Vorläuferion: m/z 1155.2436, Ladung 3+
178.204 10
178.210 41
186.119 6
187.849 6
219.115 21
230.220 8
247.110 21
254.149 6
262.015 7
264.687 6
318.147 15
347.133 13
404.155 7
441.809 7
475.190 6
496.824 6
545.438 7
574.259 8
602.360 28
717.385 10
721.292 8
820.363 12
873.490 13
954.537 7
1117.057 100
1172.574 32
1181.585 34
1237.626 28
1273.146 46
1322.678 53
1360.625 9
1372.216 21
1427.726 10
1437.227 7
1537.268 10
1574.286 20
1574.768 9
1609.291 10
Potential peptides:
  M(ox)VAGW(diox)QVVALQPYGGAWLNSWLDRDLGISGR: low, 40%
Neutral mass: 3462.709 Da
Explained peaks: 219.115 -> a(2); 247.110 -> b(2); 254.149 -> b(3)-CH4SO; 318.147 -> b(3); 347.133 -> W(diox)Q internal; 404.155 -> GW(diox)Q internal; 475.190 -> AGW(diox)Q internal; 602.360 -> y(6); 717.385 -> y(7); 721.292 -> b(6); 820.363 -> b(7); 873.490 -> y(8); 1117.057 -> y(20)^2+; 1172.574 -> y(21)-NH3^2+; 1237.626 -> y(22)^2+; 1273.146 -> y(23)^2+; 1322.678 -> y(24)^2+; 1372.216 -> y(25)^2+; 1427.726 -> y(26)-NH3^2+

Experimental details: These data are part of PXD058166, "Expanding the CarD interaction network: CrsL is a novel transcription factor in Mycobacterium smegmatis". The sample analysed here came from Mycolicibacterium smegmatis. Experimental condition: material: cells; genotype: ApeB-FLAG; treatment: anhydrotetracycline induction; dose: 10 ng/mL anhydrotetracycline; time: stationary phase (24 h); medium: Middlebrook 7H9 with 0.2% glycerol and 0.05% Tween 80; extract: anti-FLAG immunoprecipitation eluate. The sample was digested using trypsin. The instrument in this experiment was Orbitrap Fusion Lumos; ions were fragmented by HCD.